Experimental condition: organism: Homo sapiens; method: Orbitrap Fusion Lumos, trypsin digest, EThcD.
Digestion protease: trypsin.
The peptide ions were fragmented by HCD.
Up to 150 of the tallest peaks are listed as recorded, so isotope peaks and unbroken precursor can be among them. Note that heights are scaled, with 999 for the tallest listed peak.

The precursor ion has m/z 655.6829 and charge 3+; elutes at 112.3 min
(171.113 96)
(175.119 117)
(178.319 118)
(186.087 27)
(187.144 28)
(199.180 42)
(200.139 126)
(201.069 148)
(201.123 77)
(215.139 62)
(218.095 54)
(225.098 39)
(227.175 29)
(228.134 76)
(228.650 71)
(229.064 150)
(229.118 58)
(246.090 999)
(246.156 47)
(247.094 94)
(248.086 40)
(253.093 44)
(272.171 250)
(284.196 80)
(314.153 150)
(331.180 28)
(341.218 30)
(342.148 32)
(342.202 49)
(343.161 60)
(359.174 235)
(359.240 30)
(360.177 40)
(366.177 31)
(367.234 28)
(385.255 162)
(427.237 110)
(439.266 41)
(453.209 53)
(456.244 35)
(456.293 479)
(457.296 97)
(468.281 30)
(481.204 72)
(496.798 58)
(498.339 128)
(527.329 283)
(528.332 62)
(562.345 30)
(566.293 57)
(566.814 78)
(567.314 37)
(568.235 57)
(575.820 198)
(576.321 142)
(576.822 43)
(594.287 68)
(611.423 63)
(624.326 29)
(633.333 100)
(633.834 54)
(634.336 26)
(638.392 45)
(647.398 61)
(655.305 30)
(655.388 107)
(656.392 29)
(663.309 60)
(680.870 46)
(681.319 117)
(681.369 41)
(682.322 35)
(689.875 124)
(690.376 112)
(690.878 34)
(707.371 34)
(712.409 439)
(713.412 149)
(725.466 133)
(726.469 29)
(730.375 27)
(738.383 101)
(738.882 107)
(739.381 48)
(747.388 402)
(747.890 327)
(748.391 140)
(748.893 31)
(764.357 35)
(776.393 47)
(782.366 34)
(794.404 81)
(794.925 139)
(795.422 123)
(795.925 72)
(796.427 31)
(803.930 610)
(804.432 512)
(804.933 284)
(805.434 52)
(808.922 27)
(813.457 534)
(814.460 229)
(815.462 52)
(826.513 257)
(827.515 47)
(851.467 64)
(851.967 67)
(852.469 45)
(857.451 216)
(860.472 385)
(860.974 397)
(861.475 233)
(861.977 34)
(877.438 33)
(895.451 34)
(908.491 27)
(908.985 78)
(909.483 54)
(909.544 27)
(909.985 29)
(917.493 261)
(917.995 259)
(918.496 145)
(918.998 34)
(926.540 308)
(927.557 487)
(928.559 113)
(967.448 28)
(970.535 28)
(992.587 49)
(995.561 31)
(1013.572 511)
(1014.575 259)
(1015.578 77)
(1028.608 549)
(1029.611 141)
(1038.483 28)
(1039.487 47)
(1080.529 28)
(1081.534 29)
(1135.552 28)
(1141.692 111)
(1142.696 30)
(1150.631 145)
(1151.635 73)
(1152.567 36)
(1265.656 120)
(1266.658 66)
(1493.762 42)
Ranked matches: {"MNILDLDHSLTGQAPIAR": "90%"}
Mods: none
Chemical formula: C84H141N25O27S
Precursor mass error: +6.1 ppm
Intensity explained: 73%
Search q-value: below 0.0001
Order taken from the database: G12-Q13
Assignments: 246.090 b2, 803.930 y15²⁺, 813.457 y8, 804.432 y15²⁺ M+1, 1013.572 y10, 456.293 y4, 712.409 y7, 747.388 y14²⁺, 860.974 y16²⁺ M+1, 860.472 y16²⁺, 747.890 y14²⁺ M+1, 926.540 y9, 804.933 y15²⁺ M+2, 527.329 y5, 917.493 y17²⁺, 917.995 y17²⁺ M+1, 1014.575 y10 M+1, 359.174 b3, 861.475 y16²⁺ M+2, 814.460 y8 M+1, 575.820 y11²⁺, 229.064 b2-NH3, 713.412 y7 M+1, 1150.631 y11, 918.496 y17²⁺ M+2, 576.321 y11²⁺ M+1, 748.391 y14²⁺ M+2, 794.925 y15-H2O²⁺, 200.139 int NI-CO, 689.875 y13²⁺, 795.422 y15-H2O²⁺ M+1, 1265.656 y12, 175.119 y1, 690.376 y13²⁺ M+1, 738.882 y14-NH3²⁺, 738.383 y14-H2O²⁺, 633.333 y12²⁺, 457.296 y4 M+1, 247.094 b2 M+1, 908.985 y17-NH3²⁺, 566.814 y11-H2O²⁺, 201.123 int SL, 1015.578 y10 M+2, 228.134 int NI, 1151.635 y11 M+1, 795.925 y15-H2O²⁺ M+2, 481.204 int DLDH, 228.650 y4²⁺, 851.967 y16-H2O²⁺ M+1, 1266.658 y12 M+1, 851.467 y16-H2O²⁺, 528.332 y5 M+1, 215.139 int LT, 229.118 int LD, 633.834 y12²⁺ M+1, 909.483 y17-NH3²⁺ M+1, 218.095 a2, 453.209 int LDHS, 815.462 y8 M+2, 805.434 y15²⁺ M+3, 342.202 int ILD, 739.381 y14-NH3²⁺ M+1, 246.156 y2, 1039.487 b9, 680.870 y13-H2O²⁺, 852.469 y16-H2O²⁺ M+2, 253.093 int DH, 576.822 y11²⁺ M+2, 199.180 int IL-CO, 1493.762 y14, 681.369 y13-H2O²⁺ M+1, 439.266 y4-NH3, 360.177 b3 M+1, 225.098 int HS, 567.314 y11-H2O²⁺ M+1, 1152.567 b10, 456.244 int NILD, 861.977 y16²⁺ M+3, 690.878 y13²⁺ M+2, 918.998 y17²⁺ M+3, 342.148 b3-NH3, 748.893 y14²⁺ M+3, 366.177 int LDH, 796.427 y15-H2O²⁺ M+3, 995.561 y10-H2O, 341.218 int NIL, 359.240 y3, 227.175 int IL, 909.985 y17-NH3²⁺ M+2, 624.326 y12-H2O²⁺, 187.144 int LT-CO, 1135.552 b10-NH3, 331.180 a3, 186.087 int GQ, 908.491 y17-H2O²⁺, 634.336 y12²⁺ M+2
Apparently also in the isolation window: GLLTTTNLLLPR, charge 2, m/z 656.40; its peaks: 171.113 b2, 272.171 y2, 284.196 b3, 385.255 y3, 498.339 y4, 611.423 y5, 725.466 y6, 826.513 y7, 927.557 y8, 1028.608 y9, 1141.692 y10